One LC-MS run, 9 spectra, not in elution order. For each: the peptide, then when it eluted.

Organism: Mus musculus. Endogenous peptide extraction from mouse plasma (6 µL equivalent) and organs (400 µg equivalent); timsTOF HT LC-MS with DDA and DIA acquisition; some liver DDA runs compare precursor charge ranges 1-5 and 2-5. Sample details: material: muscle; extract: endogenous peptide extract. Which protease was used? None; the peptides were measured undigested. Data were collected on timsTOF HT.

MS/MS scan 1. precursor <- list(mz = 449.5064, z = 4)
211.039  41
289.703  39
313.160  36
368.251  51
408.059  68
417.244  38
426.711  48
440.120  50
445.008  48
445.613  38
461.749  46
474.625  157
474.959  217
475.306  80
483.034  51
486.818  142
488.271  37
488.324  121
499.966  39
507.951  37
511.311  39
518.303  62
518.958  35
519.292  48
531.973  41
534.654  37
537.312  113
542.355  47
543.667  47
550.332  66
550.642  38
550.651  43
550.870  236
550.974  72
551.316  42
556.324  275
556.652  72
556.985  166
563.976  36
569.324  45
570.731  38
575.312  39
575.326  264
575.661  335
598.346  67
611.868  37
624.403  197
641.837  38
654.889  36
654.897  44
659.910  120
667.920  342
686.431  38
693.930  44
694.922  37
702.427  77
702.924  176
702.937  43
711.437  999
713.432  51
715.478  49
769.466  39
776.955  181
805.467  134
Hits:
  AGGGMSSFKTRVKSRIL, 99%
Marked peaks: y4 (488.32), y6 (715.48), y8++ (486.82), y9++ (550.87), y10++ (624.40), y11++ (667.92), y11+++ (445.61), y12++ (711.44), y12+++ (474.63), y13++ (776.96), y13+++ (518.30), y14++ (805.47), y14+++ (537.31), y15+++ (556.32), y16+++ (575.33), y9-NH3++ (542.36), y12-H2O++ (702.43), y12-NH3++ (702.92), precursor-H2O++++ (445.01), y12+++ isotope (474.96), y16+++ isotope (575.66)
Eluted at 16.6 min

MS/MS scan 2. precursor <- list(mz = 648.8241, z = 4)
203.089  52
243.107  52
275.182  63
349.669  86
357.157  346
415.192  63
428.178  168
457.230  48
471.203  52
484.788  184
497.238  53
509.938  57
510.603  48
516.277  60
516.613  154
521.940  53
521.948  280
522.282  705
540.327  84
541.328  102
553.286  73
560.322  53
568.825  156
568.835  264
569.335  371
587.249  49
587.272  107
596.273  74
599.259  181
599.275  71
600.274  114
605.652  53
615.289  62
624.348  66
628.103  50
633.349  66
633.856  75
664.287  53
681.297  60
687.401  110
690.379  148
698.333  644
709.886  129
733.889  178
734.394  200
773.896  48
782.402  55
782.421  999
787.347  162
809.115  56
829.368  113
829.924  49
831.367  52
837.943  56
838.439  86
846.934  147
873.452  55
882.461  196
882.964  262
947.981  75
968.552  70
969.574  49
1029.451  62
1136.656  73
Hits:
  NQPMQVMAEPSNEPAPALFHKKQ, 99%
Marked peaks: y4 (540.33), y5 (687.40), y8 (968.55), y8++ (484.79), y10 (1136.66), y10++ (568.84), y11++ (633.35), y12++ (690.38), y13++ (733.89), y14++ (782.42), y14+++ (521.95), y15++ (846.93), y16++ (882.46), y17++ (947.98), b2 (243.11), b4 (471.20), b5 (599.26), b6 (698.33), b7 (829.37), b9 (1029.45), y10-NH3++ (560.32), y11-H2O++ (624.35), y14-NH3++ (773.90), y15-H2O++ (837.94), y15-NH3++ (838.44), y16-H2O++ (873.45), b6-NH3 (681.30), int. QPM (357.16), int. EPSN (428.18), int. FHKK (541.33), int. PMQVM (587.27), int. PSNEPA (596.27), y10++ isotope (569.34), y11++ isotope (633.86), y13++ isotope (734.39), y16++ isotope (882.96)
Eluted at 25.5 min

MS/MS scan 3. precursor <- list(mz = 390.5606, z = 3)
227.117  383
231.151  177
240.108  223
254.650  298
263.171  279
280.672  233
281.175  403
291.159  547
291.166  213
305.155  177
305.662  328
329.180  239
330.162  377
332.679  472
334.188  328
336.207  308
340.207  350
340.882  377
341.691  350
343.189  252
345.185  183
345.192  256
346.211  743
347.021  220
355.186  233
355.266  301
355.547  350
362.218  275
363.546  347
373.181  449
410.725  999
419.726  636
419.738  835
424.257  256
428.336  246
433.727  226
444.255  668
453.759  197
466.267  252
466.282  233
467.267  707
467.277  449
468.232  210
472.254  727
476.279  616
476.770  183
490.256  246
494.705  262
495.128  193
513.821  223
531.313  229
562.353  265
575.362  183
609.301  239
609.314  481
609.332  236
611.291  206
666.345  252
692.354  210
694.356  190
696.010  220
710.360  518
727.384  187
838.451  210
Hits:
  SREVHTKIIS, 99%
Marked peaks: b3 (373.18), b4 (472.25), b5 (609.31), b5++ (305.16), b6 (710.36), b7 (838.45), b7++ (419.73), b8++ (476.28), b2-NH3 (227.12), b6-H2O (692.35), b7-H2O++ (410.73), b8-H2O++ (467.27), a3 (345.19), a4 (444.26)
Eluted at 7.0 min

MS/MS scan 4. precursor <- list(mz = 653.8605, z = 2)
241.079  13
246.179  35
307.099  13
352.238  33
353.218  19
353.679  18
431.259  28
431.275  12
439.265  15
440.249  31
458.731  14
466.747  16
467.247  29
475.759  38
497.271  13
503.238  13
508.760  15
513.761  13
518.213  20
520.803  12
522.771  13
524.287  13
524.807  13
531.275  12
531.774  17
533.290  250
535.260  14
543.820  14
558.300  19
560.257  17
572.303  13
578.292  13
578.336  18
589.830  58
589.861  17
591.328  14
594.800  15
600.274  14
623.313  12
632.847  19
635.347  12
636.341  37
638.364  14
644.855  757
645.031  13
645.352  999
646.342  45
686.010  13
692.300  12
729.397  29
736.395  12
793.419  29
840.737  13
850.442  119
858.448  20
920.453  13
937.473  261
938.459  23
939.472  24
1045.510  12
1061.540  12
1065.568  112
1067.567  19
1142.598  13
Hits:
  QLKSGGSAFGQVK, 99%
Marked peaks: y2 (246.18), y4 (431.26), y5 (578.34), y7 (736.40), y8 (793.42), y9 (850.44), y10 (937.47), y11 (1065.57), y11++ (533.29), y12++ (589.83), b8 (729.40), b10++ (467.25), b11 (1061.54), b11++ (531.28), y10-NH3 (920.45), y11-H2O++ (524.29), b3-H2O (352.24), b3-NH3 (353.22), b4-H2O (439.27), b4-NH3 (440.25), b5-NH3 (497.27), b9-H2O (858.45), b10-NH3++ (458.73), b12-H2O (1142.60), b12-NH3++ (572.30), precursor-H2O++ (644.86), precursor-NH3++ (645.35)
Eluted at 10.3 min

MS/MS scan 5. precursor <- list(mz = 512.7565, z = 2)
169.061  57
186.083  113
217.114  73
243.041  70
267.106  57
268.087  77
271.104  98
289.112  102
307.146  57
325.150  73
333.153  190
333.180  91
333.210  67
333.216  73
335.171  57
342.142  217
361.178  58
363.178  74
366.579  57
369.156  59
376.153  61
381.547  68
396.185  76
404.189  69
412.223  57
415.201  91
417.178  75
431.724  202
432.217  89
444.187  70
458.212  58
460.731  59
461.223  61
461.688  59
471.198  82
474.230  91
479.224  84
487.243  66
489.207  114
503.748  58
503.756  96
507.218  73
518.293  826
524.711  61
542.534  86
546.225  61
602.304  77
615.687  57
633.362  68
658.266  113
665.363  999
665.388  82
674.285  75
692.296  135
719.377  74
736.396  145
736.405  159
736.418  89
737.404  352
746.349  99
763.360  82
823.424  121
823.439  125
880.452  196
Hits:
  SGGSAFGQVKS, 99%
Marked peaks: y3 (333.22), y5 (518.29), y6 (665.36), y6++ (333.18), y7 (736.40), y8 (823.42), y8++ (412.22), y9 (880.45), b4 (289.11), b6 (507.22), b8 (692.30), y7-NH3 (719.38), y9-H2O++ (431.72), y9-NH3++ (432.22), y10-NH3++ (460.73), b4-H2O (271.10), b5-H2O (342.14), b6-H2O (489.21), b7-H2O (546.23), b8-H2O (674.29), a6 (479.22), precursor-H2O++ (503.75), int. FGQ (333.15), int. AFGQ (404.19)
Eluted at 10.0 min

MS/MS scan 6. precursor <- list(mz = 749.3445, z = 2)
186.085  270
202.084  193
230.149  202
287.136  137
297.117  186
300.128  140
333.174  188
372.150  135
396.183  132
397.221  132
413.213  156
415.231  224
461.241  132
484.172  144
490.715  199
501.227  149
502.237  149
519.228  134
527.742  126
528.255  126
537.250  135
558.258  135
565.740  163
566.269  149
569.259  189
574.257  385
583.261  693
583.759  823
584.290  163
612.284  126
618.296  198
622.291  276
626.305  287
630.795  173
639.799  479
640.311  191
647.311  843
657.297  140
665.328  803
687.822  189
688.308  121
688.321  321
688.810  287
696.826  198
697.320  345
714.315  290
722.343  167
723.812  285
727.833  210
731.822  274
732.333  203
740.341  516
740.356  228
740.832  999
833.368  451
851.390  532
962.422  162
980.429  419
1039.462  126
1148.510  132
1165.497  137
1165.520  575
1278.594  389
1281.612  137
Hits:
  GQTKSYGEEGQLNS, 99%
Marked peaks: y3 (333.17), y4 (461.24), y6 (647.31), y8 (833.37), b2 (186.09), b3 (287.14), b4 (415.23), b6 (665.33), b7 (722.34), b8 (851.39), b9 (980.43), b9++ (490.72), b10++ (519.23), b11 (1165.52), b11++ (583.26), b12 (1278.59), b12++ (639.80), b13++ (696.83), y2-H2O (202.08), y5-NH3 (501.23), b4-H2O (397.22), b9-H2O (962.42), b11-H2O++ (574.26), b12-H2O++ (630.80), b13-H2O++ (687.82), b13-NH3++ (688.31), precursor-H2O++ (740.34), precursor-NH3++ (740.83), int. TK (230.15), int. GQLN (413.21), b11++ isotope (583.76)
Eluted at 8.0 min

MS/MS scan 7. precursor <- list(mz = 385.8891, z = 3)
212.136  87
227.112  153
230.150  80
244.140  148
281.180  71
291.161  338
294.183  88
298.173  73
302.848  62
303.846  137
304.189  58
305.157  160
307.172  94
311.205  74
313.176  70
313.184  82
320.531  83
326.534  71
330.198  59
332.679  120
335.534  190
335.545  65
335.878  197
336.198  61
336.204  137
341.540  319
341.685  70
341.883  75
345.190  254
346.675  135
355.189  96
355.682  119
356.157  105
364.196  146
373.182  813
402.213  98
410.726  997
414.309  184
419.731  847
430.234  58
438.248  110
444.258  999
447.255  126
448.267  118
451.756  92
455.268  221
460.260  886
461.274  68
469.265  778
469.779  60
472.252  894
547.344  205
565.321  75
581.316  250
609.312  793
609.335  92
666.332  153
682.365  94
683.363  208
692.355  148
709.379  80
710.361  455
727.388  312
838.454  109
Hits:
  SREVHTKVIS, 99%
Marked peaks: y5 (547.34), b2 (244.14), b3 (373.18), b4 (472.25), b5 (609.31), b5++ (305.16), b6 (710.36), b6++ (355.68), b7 (838.45), b7++ (419.73), b8++ (469.27), b2-NH3 (227.11), b3-NH3 (356.16), b6-H2O (692.36), b6-H2O++ (346.68), b7-H2O++ (410.73), b8-H2O++ (460.26), a3 (345.19), a4 (444.26), a5 (581.32), a6 (682.37), int. TK (230.15)
Eluted at 6.1 min

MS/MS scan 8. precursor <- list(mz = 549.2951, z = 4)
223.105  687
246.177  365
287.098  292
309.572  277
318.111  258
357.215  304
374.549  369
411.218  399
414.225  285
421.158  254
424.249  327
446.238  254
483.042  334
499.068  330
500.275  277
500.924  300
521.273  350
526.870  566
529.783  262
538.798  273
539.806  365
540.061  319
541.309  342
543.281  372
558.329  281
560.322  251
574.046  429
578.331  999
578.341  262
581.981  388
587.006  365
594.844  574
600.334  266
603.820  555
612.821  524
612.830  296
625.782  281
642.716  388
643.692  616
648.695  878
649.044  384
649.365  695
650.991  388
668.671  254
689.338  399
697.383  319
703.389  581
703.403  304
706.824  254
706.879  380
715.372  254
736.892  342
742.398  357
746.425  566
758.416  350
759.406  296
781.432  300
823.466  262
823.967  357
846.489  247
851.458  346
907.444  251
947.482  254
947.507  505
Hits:
  SYGQLKSGGQLKSGGPAFGQVK, 99%
Marked peaks: y2 (246.18), y5 (578.33), y6 (649.37), y7 (746.43), y10 (947.51), y12++ (594.84), y16++ (759.41), y17++ (823.47), y18+++ (587.01), y20+++ (648.70), b8++ (411.22), y3-NH3 (357.22), y11-NH3++ (529.78), y15-H2O++ (706.88), a2 (223.11), y17++ isotope (823.97)
Eluted at 17.0 min

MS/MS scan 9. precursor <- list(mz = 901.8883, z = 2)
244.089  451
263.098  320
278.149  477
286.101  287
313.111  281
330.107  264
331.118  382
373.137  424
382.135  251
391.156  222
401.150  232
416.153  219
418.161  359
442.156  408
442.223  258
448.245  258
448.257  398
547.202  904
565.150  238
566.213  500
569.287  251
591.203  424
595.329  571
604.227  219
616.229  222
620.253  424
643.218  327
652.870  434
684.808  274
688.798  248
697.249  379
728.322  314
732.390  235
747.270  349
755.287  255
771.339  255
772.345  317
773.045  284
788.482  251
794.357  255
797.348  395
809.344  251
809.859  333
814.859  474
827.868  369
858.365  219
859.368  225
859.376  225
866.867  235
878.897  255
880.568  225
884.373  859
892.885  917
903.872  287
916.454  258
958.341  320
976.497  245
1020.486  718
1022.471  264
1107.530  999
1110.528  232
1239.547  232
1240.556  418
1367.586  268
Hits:
  SSSSSEMSSSGGHFGLKM, 99%
Marked peaks: y2 (278.15), y4 (448.26), y5 (595.33), y6 (732.39), y10 (1020.49), y11 (1107.53), y13 (1367.59), y15++ (771.34), y16++ (814.86), y17++ (858.37), b3-H2O (244.09), b5-H2O (418.16), b6-H2O (547.20), precursor-H2O++ (892.89)
Eluted at 20.9 min